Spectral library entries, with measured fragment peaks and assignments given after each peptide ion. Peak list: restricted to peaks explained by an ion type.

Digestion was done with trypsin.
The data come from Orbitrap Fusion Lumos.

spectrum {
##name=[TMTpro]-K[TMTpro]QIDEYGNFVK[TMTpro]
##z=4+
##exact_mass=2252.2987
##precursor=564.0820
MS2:
120.080 / 34 imm F
136.075 / 17 imm Y
245.076 / 2 int DE
275.698 / 1 y2^2+
305.213 / 4 tag ion
319.139 / 1 int GNF
335.134 / 2 int YGN
369.261 / 10 b1^2+
433.290 / 22 b2^2+
451.319 / 100 y1
489.832 / 17 b3^2+
547.345 / 44 b4^2+
550.387 / 38 y2
611.867 / 69 b5^2+
684.392 / 2 b6-H2O^2+
693.398 / 18 b6^2+
697.456 / 5 y3
721.909 / 35 b7^2+
778.930 / 50 b8^2+
811.499 / 1 y4
852.466 / 3 b9^2+
}
Estimated confidence: very strong, 99%

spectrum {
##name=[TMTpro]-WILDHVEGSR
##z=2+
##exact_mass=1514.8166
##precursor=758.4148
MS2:
305.214 / 31 tag ion
319.172 / 14 y3
463.298 / 13 a1
491.295 / 13 b1
604.373 / 13 b2
667.310 / 7 y6-NH3
684.341 / 100 y6
832.490 / 20 b4
912.456 / 7 y8
969.550 / 11 b5
1025.532 / 17 y9
}
Estimated confidence: very strong, 99%